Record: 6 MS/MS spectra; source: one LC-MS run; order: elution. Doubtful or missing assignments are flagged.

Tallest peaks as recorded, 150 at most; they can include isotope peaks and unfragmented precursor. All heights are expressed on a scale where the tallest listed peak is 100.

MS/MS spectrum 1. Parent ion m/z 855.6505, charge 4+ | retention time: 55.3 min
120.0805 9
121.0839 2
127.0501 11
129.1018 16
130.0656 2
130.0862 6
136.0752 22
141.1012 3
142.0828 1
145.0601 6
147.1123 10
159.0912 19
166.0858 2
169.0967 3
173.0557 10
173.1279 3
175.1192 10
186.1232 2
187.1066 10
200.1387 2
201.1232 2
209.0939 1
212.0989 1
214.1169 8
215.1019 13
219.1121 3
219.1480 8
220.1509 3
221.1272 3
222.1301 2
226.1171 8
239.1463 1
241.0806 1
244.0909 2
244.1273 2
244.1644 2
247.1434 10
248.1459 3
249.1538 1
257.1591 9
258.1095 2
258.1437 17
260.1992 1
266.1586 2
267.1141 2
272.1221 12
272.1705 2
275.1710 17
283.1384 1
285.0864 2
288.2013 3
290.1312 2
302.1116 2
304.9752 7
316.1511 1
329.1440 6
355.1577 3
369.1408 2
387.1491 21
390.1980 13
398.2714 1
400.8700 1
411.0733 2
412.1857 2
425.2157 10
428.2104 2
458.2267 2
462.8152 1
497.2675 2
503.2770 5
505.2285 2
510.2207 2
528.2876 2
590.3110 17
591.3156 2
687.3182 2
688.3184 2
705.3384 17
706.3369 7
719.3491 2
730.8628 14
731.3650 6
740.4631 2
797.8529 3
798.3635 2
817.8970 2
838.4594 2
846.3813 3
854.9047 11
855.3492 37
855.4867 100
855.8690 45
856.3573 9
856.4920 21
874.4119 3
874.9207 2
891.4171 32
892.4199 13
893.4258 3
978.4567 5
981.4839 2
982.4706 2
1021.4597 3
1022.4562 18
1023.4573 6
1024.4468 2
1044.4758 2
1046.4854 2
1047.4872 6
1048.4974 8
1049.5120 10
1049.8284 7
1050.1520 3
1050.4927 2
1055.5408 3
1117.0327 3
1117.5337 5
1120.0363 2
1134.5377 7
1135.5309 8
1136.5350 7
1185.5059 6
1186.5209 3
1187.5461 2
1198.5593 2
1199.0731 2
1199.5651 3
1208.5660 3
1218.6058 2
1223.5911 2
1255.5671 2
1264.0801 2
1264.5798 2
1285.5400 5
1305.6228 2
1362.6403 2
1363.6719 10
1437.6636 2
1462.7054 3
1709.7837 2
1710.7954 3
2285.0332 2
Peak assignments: 147.1123: y1 +K, 275.1710: y2 +Q, 390.1980: y3 +D, 503.2770: y4 +I, 590.3110: y5 +S, 705.3384: y6 +D, 891.4171: y7 +W, 1022.4562: y8 +M, 1185.5059: y9 +Y, 1709.7837: y14, 1049.5120: y26(3+), 173.0557: b2 +GD, 272.1221: b3 +V, 387.1491: b4 +D, 1117.0327: b20(2+), 1198.5593: b21(2+) +Y, 1264.0801: b22(2+) +M, 1048.4974: b27(3+), 129.1018: y1-H2O, 130.0862: y1-NH3, 257.1591: y2-H2O, 258.1437: y2-NH3, 687.3182: y6-H2O, 688.3184: y6-NH3, 797.8529: y13-H2O(2+), 369.1408: b4-H2O, 846.3813: b15-NH3(2+), 1255.5671: b22-NH3(2+), 145.0601: a2, 244.1273: a3, 173.1279: internal-SI-CO, 186.1232: internal-VN-CO, 187.1066: internal-DV-CO, 201.1232: internal-SI, 214.1169: internal-VN, 215.1019: internal-DV, 226.1171: internal-PQ, 244.0909: internal-DQ, 266.1586: internal-HK, 283.1384: internal-PQG, 302.1116: internal-WD, 316.1511: internal-DSI, 329.1440: internal-DVN, 428.2104: internal-VDVN, 136.0752: Imm-Y, 159.0912: Imm-W, 591.3156: y5 isotope, 706.3369: y6 isotope, 892.4199: y7 isotope, 893.4258: y7 2nd isotope, 1023.4573: y8 isotope, 1117.5337: b20(2+) isotope, 1264.5798: b22(2+) isotope, 1710.7954: y14 isotope
Sequence: GDVDVNVEDKKDEHKPQGELYMWDSIDQK picked at isotope +2
Confidence: 0.90
Modified residues: none | Molecular formula: C147H225N39O53S | Calculated monoisotopic mass: 3416.5831 Da

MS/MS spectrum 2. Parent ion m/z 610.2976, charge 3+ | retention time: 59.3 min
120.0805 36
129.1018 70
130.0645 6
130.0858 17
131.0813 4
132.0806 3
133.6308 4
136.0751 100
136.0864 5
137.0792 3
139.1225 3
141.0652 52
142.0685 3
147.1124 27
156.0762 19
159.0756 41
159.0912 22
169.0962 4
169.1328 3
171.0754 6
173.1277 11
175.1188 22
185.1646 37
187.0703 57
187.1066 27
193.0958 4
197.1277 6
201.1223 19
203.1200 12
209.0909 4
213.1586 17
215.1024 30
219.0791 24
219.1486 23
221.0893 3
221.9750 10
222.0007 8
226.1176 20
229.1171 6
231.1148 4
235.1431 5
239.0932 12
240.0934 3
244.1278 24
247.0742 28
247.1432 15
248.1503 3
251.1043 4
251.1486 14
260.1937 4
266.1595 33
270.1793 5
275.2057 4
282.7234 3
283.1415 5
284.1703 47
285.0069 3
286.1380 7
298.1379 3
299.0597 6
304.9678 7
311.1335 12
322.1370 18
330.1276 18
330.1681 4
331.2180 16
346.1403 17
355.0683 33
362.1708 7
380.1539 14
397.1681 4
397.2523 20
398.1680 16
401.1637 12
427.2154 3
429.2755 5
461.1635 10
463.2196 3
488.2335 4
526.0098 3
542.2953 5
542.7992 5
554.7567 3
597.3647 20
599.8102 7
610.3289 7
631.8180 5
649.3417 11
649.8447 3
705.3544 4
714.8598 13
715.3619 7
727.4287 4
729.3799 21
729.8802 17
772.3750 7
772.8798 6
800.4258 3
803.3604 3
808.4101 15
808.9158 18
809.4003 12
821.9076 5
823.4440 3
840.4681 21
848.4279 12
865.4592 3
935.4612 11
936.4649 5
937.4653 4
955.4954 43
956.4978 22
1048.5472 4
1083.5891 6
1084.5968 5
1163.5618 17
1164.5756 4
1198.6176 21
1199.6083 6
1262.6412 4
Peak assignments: 147.1124: y1 +K, 284.1703: y2 +H, 397.2523: y3 +L, 597.3647: y5 +SL, 840.4681: y7 +GW, 955.4954: y8 +N[+0.9840], 1083.5891: y9 +K, 542.2953: y9(2+), 1198.6176: y10 +D, 599.8102: y10(2+), 649.3417: y11(2+) +V, 714.8598: y12(2+) +M, 772.3750: y13(2+) +D, 821.9076: y14(2+) +V, 187.0703: b2 +AD, 286.1380: b3 +V, 401.1637: b4 +D, 129.1018: y1-H2O, 130.0858: y1-NH3, 266.1595: y2-H2O, 823.4440: y7-NH3, 159.0756: a2, 330.1276: internal-DVD, 346.1403: internal-VDM, 461.1635: internal-DVDM, 159.0912: Imm-W, 542.7992: y9(2+) isotope, 649.8447: y11(2+) isotope, 715.3619: y12(2+) isotope, 772.8798: y13(2+) isotope, 956.4978: y8 isotope, 1084.5968: y9 isotope
Sequence: ADVDMVDKN[+0.9840]GWSLLHK
Confidence: 0.99
Modified residues: deamidation on N9 | Molecular formula: C80H125N21O26S | Calculated monoisotopic mass: 1827.8825 Da | Precursor mass error: -6.3 ppm

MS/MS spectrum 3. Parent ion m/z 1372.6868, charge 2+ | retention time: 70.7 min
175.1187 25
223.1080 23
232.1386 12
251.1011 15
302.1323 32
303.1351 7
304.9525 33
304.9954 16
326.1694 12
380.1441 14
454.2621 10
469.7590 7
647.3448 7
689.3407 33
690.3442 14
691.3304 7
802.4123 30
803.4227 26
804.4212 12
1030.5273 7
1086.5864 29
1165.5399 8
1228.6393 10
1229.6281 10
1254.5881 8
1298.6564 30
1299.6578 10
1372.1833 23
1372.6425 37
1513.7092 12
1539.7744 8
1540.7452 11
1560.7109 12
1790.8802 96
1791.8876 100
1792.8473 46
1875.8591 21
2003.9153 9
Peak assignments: 175.1187: y1 +R, 232.1386: y2 +G, 689.3407: y6, 802.4123: y7 +L, 1030.5273: y9 +LD, 1228.6393: y11 +PT, 302.1323: b3 +TAE, 1513.7092: b14, 1540.7452: y14-H2O, 691.3304: b13-H2O(2+), 326.1694: internal-PLD, 454.2621: internal-PLDK, 303.1351: b3 isotope, 690.3442: y6 isotope, 803.4227: y7 isotope, 804.4212: y7 2nd isotope
Sequence: TAELPLDKESVSENPTLDLPC[+57.0215]SIGR picked at isotope +3
Confidence: 0.90
Modified residues: carbamidomethylation on C21 | Molecular formula: C116H193N31O43S | Calculated monoisotopic mass: 2740.3589 Da

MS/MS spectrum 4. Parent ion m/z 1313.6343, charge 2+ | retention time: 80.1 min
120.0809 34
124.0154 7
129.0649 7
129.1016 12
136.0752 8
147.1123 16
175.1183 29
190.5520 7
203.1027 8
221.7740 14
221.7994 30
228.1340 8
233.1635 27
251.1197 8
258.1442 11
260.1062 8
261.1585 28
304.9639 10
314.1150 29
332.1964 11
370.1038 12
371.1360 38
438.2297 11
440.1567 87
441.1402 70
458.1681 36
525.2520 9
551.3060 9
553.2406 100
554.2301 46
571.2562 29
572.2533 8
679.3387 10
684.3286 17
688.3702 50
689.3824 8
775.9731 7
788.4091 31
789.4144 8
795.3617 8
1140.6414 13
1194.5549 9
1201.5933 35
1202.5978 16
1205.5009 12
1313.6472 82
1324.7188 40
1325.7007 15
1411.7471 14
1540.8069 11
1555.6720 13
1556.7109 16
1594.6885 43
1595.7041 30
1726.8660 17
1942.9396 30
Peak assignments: 147.1123: y1 +K, 438.2297: y3 +YQ, 551.3060: y4 +L, 688.3702: y5 +H, 1140.6414: y9, 1324.7188: y11 +PS, 1411.7471: y12 +S, 1540.8069: y13 +E, 1726.8660: y15 +GE, 1942.9396: y17 +SE, 314.1150: b3 +C[+39.9949]AV, 371.1360: b4 +G, 458.1681: b5 +S, 571.2562: b6 +I, 684.3286: b7 +L, 129.1016: y1-H2O, 258.1442: y2-NH3, 440.1567: b5-H2O, 553.2406: b6-H2O, 228.1340: internal-AVG, 136.0752: Imm-Y
Sequence: C[+39.9949]AVGSILSEGEESPSPELIHLYQK
Confidence: 0.70

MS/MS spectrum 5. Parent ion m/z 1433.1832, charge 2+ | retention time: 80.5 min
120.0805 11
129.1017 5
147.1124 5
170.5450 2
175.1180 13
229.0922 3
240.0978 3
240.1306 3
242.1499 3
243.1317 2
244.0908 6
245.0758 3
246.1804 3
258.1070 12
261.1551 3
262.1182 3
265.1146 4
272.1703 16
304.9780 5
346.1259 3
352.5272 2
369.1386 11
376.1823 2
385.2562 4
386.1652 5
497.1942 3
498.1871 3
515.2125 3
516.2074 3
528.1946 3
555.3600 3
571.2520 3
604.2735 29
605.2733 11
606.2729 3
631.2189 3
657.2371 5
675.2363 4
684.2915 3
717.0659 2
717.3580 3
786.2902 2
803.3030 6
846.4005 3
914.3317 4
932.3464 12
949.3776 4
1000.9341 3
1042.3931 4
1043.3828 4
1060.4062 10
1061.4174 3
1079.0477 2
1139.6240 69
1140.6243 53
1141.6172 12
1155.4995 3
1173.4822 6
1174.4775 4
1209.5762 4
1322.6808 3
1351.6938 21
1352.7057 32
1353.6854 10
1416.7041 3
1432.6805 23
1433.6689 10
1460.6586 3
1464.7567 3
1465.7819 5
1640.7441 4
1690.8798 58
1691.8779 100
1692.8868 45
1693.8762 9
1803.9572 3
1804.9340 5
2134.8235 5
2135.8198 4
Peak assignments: 175.1180: y1 +R, 272.1703: y2 +P, 385.2562: y3 +L, 555.3600: y5 +GI, 1139.6240: y10, 1351.6938: y12 +PD, 1690.8798: y15 +PEL, 1803.9572: y16 +I, 675.2363: b6, 803.3030: b7 +Q, 932.3464: b8 +E, 1060.4062: b9 +Q, 1173.4822: b10 +I, 528.1946: b5-H2O, 657.2371: b6-H2O, 786.2902: b7-NH3, 914.3317: b8-H2O, 1042.3931: b9-H2O, 1043.3828: b9-NH3, 240.0978: internal-EQ-H2O, 242.1499: internal-QI, 243.1317: internal-EL, 245.0758: internal-ED, 258.1070: internal-EQ, 346.1259: internal-TED, 386.1652: internal-QEQ, 1061.4174: b9 isotope, 1140.6243: y10 isotope, 1174.4775: b10 isotope, 1352.7057: y12 isotope, 1691.8779: y15 isotope, 1692.8868: y15 2nd isotope, 1693.8762: y15 3rd isotope
Sequence: ATEDEEQEQIPELPDPNLEMGILPR picked at isotope +2
Confidence: 0.90
Modified residues: none | Molecular formula: C122H195N31O46S | Calculated monoisotopic mass: 2862.3593 Da

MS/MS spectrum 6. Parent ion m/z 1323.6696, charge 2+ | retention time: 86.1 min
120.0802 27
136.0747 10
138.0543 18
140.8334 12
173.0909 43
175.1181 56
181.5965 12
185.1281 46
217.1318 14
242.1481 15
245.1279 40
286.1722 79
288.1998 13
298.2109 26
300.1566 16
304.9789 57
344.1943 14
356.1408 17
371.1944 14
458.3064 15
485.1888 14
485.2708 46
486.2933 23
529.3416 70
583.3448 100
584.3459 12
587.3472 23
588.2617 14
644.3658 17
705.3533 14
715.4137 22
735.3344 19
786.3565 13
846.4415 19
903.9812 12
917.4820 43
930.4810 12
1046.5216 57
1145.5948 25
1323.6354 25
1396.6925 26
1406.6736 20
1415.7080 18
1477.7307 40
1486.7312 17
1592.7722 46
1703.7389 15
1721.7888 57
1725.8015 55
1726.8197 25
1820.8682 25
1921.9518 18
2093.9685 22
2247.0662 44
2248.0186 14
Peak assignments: 175.1181: y1 +R, 486.2933: y4 +PLT, 587.3472: y5 +T, 930.4810: y8 +EVD, 1415.7080: y12, 1486.7312: y13 +A, 2247.0662: y19, 173.0909: b2 +TA, 286.1722: b3 +L, 242.1481: internal-LAG, 298.2109: internal-ALI, 356.1408: internal-PEE, 136.0747: Imm-Y
Sequence: TALIPEEEYLAGEWLEVDTPLTR picked at isotope +1
Confidence: 0.90
Modified residues: none | Molecular formula: C120H185N27O40 | Calculated monoisotopic mass: 2644.3272 Da

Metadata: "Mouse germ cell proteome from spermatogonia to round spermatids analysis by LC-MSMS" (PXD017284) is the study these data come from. The sample is from Mus musculus. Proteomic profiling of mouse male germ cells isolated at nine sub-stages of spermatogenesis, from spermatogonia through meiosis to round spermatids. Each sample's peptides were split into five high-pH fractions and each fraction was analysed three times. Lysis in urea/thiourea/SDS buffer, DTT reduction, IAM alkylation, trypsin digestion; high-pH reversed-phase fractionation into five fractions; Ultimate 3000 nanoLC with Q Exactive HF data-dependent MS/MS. Recorded for this sample: material: male germ cells; fraction: fraction 1. The protease here was trypsin. Spectra were recorded on Q Exactive HF using HCD fragmentation.